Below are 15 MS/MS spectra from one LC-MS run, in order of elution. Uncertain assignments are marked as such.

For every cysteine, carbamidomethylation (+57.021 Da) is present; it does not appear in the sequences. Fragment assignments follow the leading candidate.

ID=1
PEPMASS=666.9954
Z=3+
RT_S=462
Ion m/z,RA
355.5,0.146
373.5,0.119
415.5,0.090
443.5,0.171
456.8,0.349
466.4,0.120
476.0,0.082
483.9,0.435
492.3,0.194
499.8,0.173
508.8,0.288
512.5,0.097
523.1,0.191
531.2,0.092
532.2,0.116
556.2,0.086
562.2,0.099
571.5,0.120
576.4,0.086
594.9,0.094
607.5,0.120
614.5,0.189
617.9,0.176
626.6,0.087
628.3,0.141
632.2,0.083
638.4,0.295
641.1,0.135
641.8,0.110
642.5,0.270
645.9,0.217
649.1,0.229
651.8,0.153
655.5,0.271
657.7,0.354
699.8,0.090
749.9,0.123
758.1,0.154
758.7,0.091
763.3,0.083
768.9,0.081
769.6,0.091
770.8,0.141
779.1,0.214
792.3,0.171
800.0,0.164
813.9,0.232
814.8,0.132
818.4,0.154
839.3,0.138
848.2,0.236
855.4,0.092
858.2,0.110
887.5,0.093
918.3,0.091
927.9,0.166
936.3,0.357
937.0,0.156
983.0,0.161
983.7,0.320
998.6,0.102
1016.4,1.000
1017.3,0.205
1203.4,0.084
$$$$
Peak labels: 632.2 -> y6 | 848.2 -> y8 +TD | 1016.4 -> y10 +PA | 508.8 -> y10²⁺ | 887.5 -> y17²⁺ | 936.3 -> y18²⁺ +P | 492.3 -> b9²⁺ | 576.4 -> b11²⁺ +PA | 763.3 -> b15²⁺ | 456.8 -> b8²⁺ or b13³⁺ | 813.9 -> b16²⁺ or y16-H2O²⁺ | 1017.3 -> y10 isotope
Potential peptides:
1. KPEEKGQDAPATDSATPEK [0.99]
Cleavages seen: 6 of 18

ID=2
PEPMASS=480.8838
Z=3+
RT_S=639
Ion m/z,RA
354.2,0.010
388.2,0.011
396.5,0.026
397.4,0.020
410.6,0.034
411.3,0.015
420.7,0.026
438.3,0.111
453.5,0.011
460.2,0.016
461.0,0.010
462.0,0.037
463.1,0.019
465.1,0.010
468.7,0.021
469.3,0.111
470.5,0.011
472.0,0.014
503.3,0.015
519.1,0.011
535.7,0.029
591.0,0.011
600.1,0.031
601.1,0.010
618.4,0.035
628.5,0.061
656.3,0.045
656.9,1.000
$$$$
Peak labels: 420.7 -> y8²⁺ | 535.7 -> y10²⁺ +DD | 600.1 -> y11²⁺ +Q | 628.5 -> y12²⁺ +G | 656.9 -> y13²⁺ +G | 438.3 -> y13³⁺ | 469.3 -> y9-H2O²⁺ or b6-NH3
Potential peptides:
1. GAGGQDDSHLPDGSK [0.90]
Cleavages seen: 5 of 14

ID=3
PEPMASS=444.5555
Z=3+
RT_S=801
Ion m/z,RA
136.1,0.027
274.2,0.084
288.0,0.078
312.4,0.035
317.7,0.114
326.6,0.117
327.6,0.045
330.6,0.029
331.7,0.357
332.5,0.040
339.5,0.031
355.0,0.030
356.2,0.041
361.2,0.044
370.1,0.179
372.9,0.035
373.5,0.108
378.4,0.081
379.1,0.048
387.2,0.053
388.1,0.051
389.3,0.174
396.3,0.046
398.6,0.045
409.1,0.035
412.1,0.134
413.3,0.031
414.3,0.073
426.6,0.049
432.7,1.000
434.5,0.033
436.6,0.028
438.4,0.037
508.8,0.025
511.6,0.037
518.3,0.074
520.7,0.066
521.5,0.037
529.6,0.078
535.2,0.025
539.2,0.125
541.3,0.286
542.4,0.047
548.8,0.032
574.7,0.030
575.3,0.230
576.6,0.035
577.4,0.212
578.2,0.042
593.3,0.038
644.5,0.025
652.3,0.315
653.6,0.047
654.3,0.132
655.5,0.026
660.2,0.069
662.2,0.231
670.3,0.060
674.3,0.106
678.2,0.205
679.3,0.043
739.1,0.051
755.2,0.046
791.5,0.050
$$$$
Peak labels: 274.2 -> y2 +VR | 389.3 -> y3 +D | 518.3 -> y4 +E | 575.3 -> y5 +G | 662.2 -> y6 +S | 331.7 -> y6²⁺ | 670.3 -> b6 | 356.2 -> b3-NH3 | 539.2 -> b5-H2O | 652.3 -> b6-H2O | 370.1 -> b7-H2O²⁺
Potential peptides:
1. EKDPSLSGEDVR [0.99]
Cleavages seen: 5 of 11

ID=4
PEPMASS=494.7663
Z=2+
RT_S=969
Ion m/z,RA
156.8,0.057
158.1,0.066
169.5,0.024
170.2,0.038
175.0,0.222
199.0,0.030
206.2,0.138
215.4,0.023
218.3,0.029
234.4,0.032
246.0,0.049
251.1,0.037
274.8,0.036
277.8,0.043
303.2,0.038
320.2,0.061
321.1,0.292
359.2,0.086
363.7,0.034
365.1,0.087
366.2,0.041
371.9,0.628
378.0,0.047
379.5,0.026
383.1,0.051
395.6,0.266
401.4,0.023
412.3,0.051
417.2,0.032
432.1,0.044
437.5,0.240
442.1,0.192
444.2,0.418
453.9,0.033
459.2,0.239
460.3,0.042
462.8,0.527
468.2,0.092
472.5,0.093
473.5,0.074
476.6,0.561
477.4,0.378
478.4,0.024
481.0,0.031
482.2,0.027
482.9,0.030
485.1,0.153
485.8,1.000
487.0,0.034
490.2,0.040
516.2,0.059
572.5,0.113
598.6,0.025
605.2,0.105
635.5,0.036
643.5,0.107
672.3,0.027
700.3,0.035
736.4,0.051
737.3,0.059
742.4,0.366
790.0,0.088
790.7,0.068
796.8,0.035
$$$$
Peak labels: 175.0 -> y1 +R | 359.2 -> y3 +AL | 572.5 -> y5 +VN | 643.5 -> y6 +A | 444.2 -> y8²⁺ +PM[Oxidation] | 417.2 -> b4 | 516.2 -> b5 +V | 485.8 -> p-H2O²⁺
Potential peptides:
1. TPM[Oxidation]AVNALR [0.98]
Cleavages seen: 6 of 8

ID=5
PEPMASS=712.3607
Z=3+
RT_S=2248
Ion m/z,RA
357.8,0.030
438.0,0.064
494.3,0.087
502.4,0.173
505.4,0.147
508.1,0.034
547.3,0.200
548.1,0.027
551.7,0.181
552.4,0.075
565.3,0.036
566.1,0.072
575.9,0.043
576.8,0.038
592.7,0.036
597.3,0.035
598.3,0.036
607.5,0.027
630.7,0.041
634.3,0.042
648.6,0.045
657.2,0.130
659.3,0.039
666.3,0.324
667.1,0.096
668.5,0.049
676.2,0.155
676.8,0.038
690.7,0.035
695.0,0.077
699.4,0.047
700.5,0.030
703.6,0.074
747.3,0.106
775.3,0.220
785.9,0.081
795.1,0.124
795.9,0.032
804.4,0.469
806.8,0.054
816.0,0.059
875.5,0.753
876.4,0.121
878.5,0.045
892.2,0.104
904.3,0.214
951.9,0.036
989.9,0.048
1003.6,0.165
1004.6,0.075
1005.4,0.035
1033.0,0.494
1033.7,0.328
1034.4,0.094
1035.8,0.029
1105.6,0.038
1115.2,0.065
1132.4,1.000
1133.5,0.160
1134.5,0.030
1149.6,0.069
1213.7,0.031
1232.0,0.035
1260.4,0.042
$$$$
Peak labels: 505.4 -> y4 | 634.3 -> y5 +E | 747.3 -> y6 +L | 804.4 -> y7 +G | 875.5 -> y8 +A | 1003.6 -> y9 +K | 502.4 -> y9²⁺ | 551.7 -> y10²⁺ +V | 795.1 -> y14²⁺ | 989.9 -> y17²⁺ +FQD | 547.3 -> b4 | 676.2 -> b5 +E | 775.3 -> b6 +V | 904.3 -> b7 +E | 1033.7 -> b8 +E | 1132.4 -> b9 +V | 666.3 -> b11²⁺ +KA | 695.0 -> b12²⁺ +G | 816.0 -> b14²⁺ +LE | 785.9 -> y14-H2O²⁺ | 659.3 -> b5-NH3 | 657.2 -> b11-H2O²⁺ | 548.1 -> b4 isotope | 876.4 -> y8 isotope | 1004.6 -> y9 isotope | 1133.5 -> b9 isotope
Potential peptides:
1. RFQDEVEEVKAGLECGIR [0.99]
Cleavages seen: 12 of 17

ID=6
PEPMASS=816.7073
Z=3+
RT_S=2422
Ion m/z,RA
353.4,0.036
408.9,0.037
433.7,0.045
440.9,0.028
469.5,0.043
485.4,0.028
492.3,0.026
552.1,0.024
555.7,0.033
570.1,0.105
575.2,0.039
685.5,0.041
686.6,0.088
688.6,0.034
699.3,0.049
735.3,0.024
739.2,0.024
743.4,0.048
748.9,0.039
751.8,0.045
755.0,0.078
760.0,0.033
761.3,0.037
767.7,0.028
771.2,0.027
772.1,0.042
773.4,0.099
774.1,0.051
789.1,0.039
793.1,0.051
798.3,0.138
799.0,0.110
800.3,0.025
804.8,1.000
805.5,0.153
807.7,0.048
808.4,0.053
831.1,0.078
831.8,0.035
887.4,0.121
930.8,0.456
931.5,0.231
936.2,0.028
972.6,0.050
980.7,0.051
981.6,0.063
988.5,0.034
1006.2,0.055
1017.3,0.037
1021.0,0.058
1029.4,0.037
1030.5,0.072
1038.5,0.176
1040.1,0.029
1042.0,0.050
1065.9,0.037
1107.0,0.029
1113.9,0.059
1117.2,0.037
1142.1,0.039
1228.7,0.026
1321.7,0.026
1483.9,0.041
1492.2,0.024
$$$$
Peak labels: 1038.5 -> y9 | 773.4 -> y13²⁺ | 831.1 -> y14²⁺ +D | 887.4 -> y15²⁺ +I | 930.8 -> y16²⁺ +S | 981.6 -> y17²⁺ +T | 570.1 -> b5-H2O
Potential peptides:
1. EGWNTSIDCYLADGGYEELKK [0.90]
Cleavages seen: 6 of 20

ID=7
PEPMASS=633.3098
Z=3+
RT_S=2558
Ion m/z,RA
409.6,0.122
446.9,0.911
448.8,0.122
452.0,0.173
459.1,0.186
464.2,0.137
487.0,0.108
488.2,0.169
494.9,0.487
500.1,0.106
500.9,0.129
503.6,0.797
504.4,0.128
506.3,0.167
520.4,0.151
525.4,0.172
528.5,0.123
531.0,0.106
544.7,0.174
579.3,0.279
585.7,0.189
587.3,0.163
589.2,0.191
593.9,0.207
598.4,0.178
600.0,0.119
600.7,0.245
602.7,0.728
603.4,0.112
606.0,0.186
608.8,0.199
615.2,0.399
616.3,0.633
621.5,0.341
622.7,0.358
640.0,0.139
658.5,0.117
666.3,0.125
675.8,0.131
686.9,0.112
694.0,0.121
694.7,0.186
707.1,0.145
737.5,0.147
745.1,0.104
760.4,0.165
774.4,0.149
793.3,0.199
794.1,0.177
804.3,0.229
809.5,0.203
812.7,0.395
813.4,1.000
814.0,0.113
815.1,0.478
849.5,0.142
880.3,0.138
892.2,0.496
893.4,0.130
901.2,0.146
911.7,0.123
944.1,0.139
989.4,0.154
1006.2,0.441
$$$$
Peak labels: 452.0 -> y3 +NYR | 666.3 -> y5 +TI | 602.7 -> y10²⁺ | 813.4 -> y14²⁺ | 694.0 -> b6 | 793.3 -> b7 +V | 446.9 -> b8²⁺ or y7²⁺ | 503.6 -> y8²⁺ or b9²⁺ | 892.2 -> y7 or b8 | 1006.2 -> y8 or b9
Potential peptides:
1. SWSFGEVVNPETINYR [0.90]
Cleavages seen: 5 of 15

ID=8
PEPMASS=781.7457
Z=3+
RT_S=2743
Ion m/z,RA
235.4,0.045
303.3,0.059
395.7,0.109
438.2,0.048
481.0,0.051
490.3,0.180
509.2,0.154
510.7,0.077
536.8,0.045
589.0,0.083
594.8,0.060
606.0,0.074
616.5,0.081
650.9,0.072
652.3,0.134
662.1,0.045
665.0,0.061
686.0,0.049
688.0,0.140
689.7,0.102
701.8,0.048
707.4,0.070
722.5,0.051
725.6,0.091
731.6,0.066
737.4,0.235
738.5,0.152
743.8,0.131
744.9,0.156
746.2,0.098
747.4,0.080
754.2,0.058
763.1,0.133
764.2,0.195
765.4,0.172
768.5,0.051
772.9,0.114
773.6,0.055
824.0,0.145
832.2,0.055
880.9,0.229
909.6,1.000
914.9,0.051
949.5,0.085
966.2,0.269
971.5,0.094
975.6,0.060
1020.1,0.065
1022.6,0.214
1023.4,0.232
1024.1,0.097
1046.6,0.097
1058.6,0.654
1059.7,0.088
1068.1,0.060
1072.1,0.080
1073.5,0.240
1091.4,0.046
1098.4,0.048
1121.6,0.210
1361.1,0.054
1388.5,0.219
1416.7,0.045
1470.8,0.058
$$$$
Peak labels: 773.6 -> y6 | 616.5 -> y10²⁺ | 744.9 -> y13²⁺ +LGS | 824.0 -> y15²⁺ +SA | 880.9 -> y16²⁺ +N | 909.6 -> y17²⁺ +G | 966.2 -> y18²⁺ +I | 1023.4 -> y19²⁺ +N | 1058.6 -> y20²⁺ +A | 650.9 -> y11-H2O²⁺ | 1470.8 -> y13-H2O | 509.2 -> b5-NH3
Potential peptides:
1. INANIGNSALGSSIEEEVEKLR [0.90]
Cleavages seen: 9 of 21

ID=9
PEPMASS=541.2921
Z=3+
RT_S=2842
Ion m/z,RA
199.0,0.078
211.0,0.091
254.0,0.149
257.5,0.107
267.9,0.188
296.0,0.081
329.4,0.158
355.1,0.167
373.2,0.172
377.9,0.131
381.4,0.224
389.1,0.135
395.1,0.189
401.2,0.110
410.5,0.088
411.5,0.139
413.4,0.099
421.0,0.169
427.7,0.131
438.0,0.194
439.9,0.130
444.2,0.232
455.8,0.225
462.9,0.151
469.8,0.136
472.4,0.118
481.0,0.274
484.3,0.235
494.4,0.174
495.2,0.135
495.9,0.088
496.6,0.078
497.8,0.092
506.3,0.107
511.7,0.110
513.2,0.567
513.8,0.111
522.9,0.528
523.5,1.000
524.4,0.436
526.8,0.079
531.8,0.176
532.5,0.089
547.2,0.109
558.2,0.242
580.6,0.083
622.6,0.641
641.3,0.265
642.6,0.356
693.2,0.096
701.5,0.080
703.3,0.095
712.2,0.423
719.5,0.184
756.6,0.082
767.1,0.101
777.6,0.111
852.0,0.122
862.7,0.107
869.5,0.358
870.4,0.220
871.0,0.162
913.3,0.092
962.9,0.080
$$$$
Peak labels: 496.6 -> y8²⁺ | 642.6 -> b12²⁺ | 484.3 -> b5-H2O | 513.2 -> b10-H2O²⁺
Potential peptides:
1. GYIAPQAVIEELYR [0.90]
Cleavages seen: 2 of 13

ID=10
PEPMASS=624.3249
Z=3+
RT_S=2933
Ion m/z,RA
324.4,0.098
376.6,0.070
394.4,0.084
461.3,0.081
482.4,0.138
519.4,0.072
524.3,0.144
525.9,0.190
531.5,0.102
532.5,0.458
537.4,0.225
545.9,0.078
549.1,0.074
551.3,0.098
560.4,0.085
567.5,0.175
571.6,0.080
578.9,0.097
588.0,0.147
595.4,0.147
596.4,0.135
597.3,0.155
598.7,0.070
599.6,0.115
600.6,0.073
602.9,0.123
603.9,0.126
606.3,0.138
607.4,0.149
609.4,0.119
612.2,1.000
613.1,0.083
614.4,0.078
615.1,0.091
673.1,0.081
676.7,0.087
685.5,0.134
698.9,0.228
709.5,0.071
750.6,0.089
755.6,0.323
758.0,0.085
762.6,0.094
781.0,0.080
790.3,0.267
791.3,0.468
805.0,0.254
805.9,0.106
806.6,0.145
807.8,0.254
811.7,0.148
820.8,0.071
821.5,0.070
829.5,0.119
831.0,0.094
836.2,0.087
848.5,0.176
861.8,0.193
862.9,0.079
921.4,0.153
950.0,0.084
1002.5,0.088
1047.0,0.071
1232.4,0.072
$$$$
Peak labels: 519.4 -> y4 | 762.6 -> y6 +NE | 532.5 -> y9²⁺ +LST | 698.9 -> y12²⁺ +LGY | 921.4 -> b8 | 461.3 -> b8²⁺ | 612.2 -> b11²⁺ +STN | 676.7 -> b12²⁺ +E
Potential peptides:
1. VLFDLGYLSTNEPFQK [0.99]
Cleavages seen: 6 of 15

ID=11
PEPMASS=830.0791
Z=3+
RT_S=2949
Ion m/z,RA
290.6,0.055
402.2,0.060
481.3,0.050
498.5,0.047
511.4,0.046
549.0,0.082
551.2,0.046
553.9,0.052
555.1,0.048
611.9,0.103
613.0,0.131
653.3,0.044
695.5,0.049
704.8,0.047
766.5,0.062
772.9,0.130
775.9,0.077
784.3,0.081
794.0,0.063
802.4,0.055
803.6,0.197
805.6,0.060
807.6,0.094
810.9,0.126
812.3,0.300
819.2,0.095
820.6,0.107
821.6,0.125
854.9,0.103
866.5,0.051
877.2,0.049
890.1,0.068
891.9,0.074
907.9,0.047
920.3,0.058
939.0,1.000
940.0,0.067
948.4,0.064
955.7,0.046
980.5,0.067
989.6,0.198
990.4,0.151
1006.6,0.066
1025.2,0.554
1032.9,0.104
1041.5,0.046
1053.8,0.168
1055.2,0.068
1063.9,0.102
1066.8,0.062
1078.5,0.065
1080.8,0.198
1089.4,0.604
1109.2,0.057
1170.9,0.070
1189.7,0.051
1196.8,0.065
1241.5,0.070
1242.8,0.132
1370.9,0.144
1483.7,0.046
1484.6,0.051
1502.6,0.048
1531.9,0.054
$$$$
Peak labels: 854.9 -> y15²⁺ | 939.0 -> y17²⁺ +PA | 989.6 -> y18²⁺ +T | 1025.2 -> y19²⁺ +A | 1089.4 -> y20²⁺ +E | 653.3 -> b12²⁺ | 784.3 -> b14²⁺ +M[Oxidation]D | 1078.5 -> b19²⁺ | 1080.8 -> y20-H2O²⁺
Potential peptides:
1. FYEATPAIVQNAM[Oxidation]DKFAELTGR [0.90]
Cleavages seen: 8 of 21

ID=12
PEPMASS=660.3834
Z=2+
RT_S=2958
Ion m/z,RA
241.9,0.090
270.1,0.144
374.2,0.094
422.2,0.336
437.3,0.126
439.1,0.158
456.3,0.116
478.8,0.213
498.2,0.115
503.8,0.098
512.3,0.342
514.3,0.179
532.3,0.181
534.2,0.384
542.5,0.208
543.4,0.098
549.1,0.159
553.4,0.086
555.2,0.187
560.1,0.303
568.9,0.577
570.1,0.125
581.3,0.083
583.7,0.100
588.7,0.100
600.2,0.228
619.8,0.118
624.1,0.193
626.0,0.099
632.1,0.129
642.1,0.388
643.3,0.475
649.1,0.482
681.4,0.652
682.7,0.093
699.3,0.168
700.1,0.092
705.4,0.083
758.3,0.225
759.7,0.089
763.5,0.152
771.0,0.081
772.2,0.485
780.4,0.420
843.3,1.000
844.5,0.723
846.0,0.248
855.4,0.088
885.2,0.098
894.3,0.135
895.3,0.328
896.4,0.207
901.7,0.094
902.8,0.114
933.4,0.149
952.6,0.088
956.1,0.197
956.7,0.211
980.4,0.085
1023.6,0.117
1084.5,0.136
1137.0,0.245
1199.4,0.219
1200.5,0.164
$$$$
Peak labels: 549.1 -> y5 | 532.3 -> y5-NH3 | 270.1 -> a3
Potential peptides:
1. ALLVNIFGGIM[Oxidation]R [0.85]
2. something else [0.15]
Cleavages seen: 1 of 11

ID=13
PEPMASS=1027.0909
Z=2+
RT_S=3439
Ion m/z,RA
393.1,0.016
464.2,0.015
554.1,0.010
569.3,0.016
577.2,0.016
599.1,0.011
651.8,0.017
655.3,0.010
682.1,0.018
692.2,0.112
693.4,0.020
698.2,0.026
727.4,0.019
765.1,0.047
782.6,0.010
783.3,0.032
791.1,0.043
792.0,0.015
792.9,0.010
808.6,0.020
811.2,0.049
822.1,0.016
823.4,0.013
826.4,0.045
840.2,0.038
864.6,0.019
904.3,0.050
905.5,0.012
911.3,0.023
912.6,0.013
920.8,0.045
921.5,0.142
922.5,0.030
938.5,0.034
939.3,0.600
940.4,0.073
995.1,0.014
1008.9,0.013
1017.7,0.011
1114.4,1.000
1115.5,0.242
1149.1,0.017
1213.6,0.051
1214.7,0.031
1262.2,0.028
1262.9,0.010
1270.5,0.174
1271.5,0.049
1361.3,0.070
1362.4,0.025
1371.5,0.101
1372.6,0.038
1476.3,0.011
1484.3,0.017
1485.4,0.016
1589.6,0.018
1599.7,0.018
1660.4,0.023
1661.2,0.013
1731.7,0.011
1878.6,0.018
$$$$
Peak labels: 692.2 -> y6 | 904.3 -> y8 +LV | 1114.4 -> y10 +PL | 1213.6 -> y11 +V | 1270.5 -> y12 +G | 1371.5 -> y13 +T | 920.8 -> y17²⁺ | 783.3 -> b7 | 840.2 -> b8 +G | 939.3 -> b9 +V | 911.3 -> a9 | 693.4 -> y6 isotope | 905.5 -> y8 isotope | 940.4 -> b9 isotope | 1115.5 -> y10 isotope | 1214.7 -> y11 isotope | 1271.5 -> y12 isotope | 1372.6 -> y13 isotope
Potential peptides:
1. IVLQDLTGVPLLVDLAAM[Oxidation]R [0.99]
Cleavages seen: 7 of 18

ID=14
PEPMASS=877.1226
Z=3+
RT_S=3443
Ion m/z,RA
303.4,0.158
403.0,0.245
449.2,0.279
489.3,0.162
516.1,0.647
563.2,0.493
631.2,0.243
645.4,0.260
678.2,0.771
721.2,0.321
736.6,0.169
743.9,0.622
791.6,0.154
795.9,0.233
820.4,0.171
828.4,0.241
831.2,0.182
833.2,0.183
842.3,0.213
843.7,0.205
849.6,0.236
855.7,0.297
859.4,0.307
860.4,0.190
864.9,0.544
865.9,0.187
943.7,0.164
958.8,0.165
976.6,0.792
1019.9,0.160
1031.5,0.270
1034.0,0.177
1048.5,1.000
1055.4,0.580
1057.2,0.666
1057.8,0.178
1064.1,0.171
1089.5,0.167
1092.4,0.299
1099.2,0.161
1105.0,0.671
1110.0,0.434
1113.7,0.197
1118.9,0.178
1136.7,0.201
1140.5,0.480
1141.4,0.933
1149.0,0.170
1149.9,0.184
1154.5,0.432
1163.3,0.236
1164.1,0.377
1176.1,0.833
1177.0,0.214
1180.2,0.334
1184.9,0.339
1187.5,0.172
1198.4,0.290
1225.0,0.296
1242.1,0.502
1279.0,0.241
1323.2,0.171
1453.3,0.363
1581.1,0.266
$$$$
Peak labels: 449.2 -> y4 | 563.2 -> y5 +N | 678.2 -> y6 +D | 1048.5 -> y9 +EQL | 645.4 -> y11²⁺ +LQ | 943.7 -> y17²⁺ | 1057.2 -> y19²⁺ +DL | 1149.9 -> y21²⁺ +AI | 1184.9 -> y22²⁺ +A | 403.0 -> b4 | 516.1 -> b5 +I | 631.2 -> b6 +D | 1055.4 -> b10 | 1154.5 -> b11 +V | 791.6 -> b15²⁺ | 855.7 -> b16²⁺ +E | 976.6 -> b18²⁺ +QL | 1034.0 -> b19²⁺ +D | 1141.4 -> b21²⁺ +NT | 1198.4 -> b22²⁺ +N | 1136.7 -> b11-H2O | 1176.1 -> y22-H2O²⁺ or y10 | 1242.1 -> b23²⁺ or y23²⁺
Potential peptides:
1. M[Oxidation]LAAIDLPTLVADLQEQLDNTNSK [0.99]
Cleavages seen: 16 of 23

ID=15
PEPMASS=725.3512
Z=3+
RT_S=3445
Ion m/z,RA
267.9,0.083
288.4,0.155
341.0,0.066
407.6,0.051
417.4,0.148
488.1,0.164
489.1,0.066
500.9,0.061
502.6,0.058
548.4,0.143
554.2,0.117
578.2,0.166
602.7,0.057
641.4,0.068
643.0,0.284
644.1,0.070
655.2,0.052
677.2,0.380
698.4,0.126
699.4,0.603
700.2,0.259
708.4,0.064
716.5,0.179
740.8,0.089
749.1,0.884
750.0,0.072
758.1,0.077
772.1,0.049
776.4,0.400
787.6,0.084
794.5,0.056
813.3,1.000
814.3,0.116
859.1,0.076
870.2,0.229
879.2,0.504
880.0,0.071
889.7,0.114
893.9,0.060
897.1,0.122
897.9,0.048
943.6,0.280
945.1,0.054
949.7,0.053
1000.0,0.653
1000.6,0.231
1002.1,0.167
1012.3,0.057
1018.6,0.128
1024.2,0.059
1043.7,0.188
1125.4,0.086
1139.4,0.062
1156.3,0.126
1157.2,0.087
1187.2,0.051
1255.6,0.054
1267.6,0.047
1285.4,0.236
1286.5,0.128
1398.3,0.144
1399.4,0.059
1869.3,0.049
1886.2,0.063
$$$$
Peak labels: 288.4 -> y2 +IR | 417.4 -> y3 +E | 548.4 -> y4 +M | 677.2 -> y5 +E | 776.4 -> y6 +V | 889.7 -> y7 +L | 1018.6 -> y8 +E | 893.9 -> y15²⁺ | 488.1 -> b4 | 1043.7 -> b9 | 1156.3 -> b10 +L | 1285.4 -> b11 +E | 699.4 -> b12²⁺ +L | 749.1 -> b13²⁺ +V | 879.2 -> b15²⁺ +EM | 1267.6 -> b11-H2O | 740.8 -> b13-H2O²⁺ or b13-NH3²⁺ | 1000.6 -> b17²⁺ or y8-H2O | 489.1 -> b4 isotope | 1157.2 -> b10 isotope | 1286.5 -> b11 isotope
Potential peptides:
1. CDLVDDPDLLELVEMEIR [0.50]
2. CDLVDDPDLIELVEMEIR [0.50]

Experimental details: Sample origin: Akkermansia muciniphila ATCC BAA-835. The study asks whether Akkermansia muciniphila can grow on human milk and degrade human milk oligosaccharides using its mucin-degrading enzymes. Label-free proteomics compared cells grown in basal medium with purified mucin (15 h) against cells grown with 10% human milk (48 h), with 4 biological replicates each and each gel lane cut into three slices. Sample details: strain: Muc T (ATCC BAA-835); material: cells; genotype: wild type; medium: basal medium with 0.5% purified mucin; time: 15 h. Enzymatic digestion was performed using trypsin. Mass spectrometer: LTQ Orbitrap. Fragmentation method: CID. Low-resolution MS/MS; allow 0.5 m/z on fragment masses.